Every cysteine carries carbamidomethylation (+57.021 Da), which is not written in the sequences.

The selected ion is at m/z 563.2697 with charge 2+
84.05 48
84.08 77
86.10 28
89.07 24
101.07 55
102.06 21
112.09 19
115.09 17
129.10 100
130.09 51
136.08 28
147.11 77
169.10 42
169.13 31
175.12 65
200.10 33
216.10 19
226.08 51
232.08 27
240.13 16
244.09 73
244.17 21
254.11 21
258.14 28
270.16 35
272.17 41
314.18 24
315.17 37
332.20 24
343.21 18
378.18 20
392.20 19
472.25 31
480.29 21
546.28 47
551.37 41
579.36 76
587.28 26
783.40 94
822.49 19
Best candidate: ENVPVDEAPR
Est. probability: 0.90
Mods: none
Calculated monoisotopic mass: 1124.5462 Da
Matched intensity: 36%
Source protein: Calmodulin regulated spectrin associated protein 1 (CAMSAP1, A0ABI8AP67)
Location: 1204-1213
Peak annotations: 783.40 is y7 | 244.09 is b2 | 175.12 is y1 | 226.08 is b2-H2O | 84.05 is immonium E-H2O | 272.17 is y2 | 315.17 is a3 | 472.25 is y4 | 587.28 is y5 | 102.06 is a1 | 216.10 is a2 | 112.09 is immonium R-NH3 | 392.20 is y7++ | 343.21 is y3

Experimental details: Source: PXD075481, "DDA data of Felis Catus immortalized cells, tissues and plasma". Origin (species): Felis catus. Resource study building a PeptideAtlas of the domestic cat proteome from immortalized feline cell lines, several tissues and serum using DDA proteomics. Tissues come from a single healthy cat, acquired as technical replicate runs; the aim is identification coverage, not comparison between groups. Recorded for this sample: material: brain tissue; health: healthy. Cleaved with trypsin. Instrument used: Q Exactive HF. Fragmentation used: HCD.